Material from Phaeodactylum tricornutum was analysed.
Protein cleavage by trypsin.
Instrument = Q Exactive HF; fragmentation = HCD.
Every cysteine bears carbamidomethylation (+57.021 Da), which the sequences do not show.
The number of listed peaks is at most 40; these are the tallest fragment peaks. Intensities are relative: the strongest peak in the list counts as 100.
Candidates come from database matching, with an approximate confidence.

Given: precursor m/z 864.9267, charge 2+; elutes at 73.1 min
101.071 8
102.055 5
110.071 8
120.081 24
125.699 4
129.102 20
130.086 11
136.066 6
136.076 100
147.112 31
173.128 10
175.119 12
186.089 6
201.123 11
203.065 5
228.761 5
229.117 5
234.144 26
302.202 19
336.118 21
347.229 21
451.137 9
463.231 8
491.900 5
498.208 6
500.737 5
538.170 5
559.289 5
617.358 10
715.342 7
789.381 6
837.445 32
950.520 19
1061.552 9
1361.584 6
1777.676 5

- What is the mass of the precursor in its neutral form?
  1727.839 Da, found by subtracting 1.00728 from the m/z and multiplying the difference by 2.

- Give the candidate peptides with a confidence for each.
  DGYDSIQIGYGNVLSK - 99%

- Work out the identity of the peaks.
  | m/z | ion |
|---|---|
| 101.07 | immonium Q |
| 129.10 | y1-H2O |
| 130.09 | y1-NH3 |
| 136.08 | immonium Y |
| 147.11 | y1 |
| 173.13 | int(SI-CO) |
| 201.12 | int(SI) |
| 203.07 | int(DS) |
| 234.14 | y2 |
| 336.12 | b3 |
| 347.23 | y3 |
| 538.17 | b5 |
| 617.36 | y6 |
| 837.45 | y8 |
| 950.52 | y9 |
| 1061.55 | y10-NH3 |

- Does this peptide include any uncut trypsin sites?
  None were missed.

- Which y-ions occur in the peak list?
  y1, y2, y3, y6, y8 and y9.

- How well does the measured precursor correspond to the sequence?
  m/z (calc) = 864.9256; error = +1.3 ppm.

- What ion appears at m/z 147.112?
  m/z 147.112 is y1: the last residue (K), charge 1+.